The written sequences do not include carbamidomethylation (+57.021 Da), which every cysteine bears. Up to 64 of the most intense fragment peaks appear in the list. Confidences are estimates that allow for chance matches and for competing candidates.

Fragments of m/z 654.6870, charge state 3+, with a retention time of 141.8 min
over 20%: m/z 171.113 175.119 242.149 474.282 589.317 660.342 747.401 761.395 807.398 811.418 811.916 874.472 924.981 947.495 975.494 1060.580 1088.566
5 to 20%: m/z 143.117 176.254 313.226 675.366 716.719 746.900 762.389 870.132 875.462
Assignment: IGAVEMLAPALLTADLWR plus a sodium ion in place of a proton (+21.982 Da), site not determined [90%]
Explained peaks: 143.117: a(2)+ | 171.113: b(2)+ | 175.119: y(1)+ | 242.149: b(3)+ | 474.282: y(3)+ | 589.317: y(4)+ | 660.342: y(5)+ | 761.395: y(6)+ | 807.398: b(8)+ | 811.418: y(14)++ | 874.472: y(7)+ | 924.981: y(17)++ | 947.495: a(10)+ | 975.494: b(10)+ | 1060.580: a(11)+ | 1088.566: b(11)+

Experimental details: The sample under study is from Streptococcus mutans serotype C. Experimental condition: material: cytoplasmic membrane; medium: Terleckyj defined medium; genotype: srtA deletion. Digestion: trypsin. Note that the instrument was Q Exactive HF.